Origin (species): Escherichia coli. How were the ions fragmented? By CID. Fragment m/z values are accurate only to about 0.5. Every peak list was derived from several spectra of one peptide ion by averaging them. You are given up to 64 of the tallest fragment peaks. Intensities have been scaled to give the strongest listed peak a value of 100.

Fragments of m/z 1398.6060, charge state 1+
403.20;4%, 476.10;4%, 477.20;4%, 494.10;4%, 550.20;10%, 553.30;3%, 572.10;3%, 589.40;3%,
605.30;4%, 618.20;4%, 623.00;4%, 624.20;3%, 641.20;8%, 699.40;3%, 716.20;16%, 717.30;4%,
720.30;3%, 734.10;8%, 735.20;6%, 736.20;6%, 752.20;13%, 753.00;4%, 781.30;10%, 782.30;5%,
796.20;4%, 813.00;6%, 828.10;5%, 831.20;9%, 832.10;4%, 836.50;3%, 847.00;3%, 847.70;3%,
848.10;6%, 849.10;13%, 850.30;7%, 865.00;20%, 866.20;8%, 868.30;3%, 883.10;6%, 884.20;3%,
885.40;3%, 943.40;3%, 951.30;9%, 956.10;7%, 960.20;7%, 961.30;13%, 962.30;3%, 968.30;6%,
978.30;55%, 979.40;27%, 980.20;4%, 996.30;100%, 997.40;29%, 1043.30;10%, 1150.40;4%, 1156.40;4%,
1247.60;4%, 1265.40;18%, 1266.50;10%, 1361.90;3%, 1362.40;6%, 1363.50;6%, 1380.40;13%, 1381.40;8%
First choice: ELLSQYDFPGDD
How sure: 99%
PTMs: none | Explained intensity: 54% | Order taken from the database: E1-L3, S4-D7, P9-D11
Explained peaks: 550.20 y5, 1043.30 y9, 849.10 b7, 996.30 b8, 1265.40 b11, 716.20 b6-H2O, 831.20 b7-H2O, 978.30 b8-H2O, 1380.40 prec-H2O, 717.30 b6-H2O iso1, 832.10 b7-H2O iso1, 979.40 b8-H2O iso1, 997.40 b8 iso1, 1266.50 b11 iso1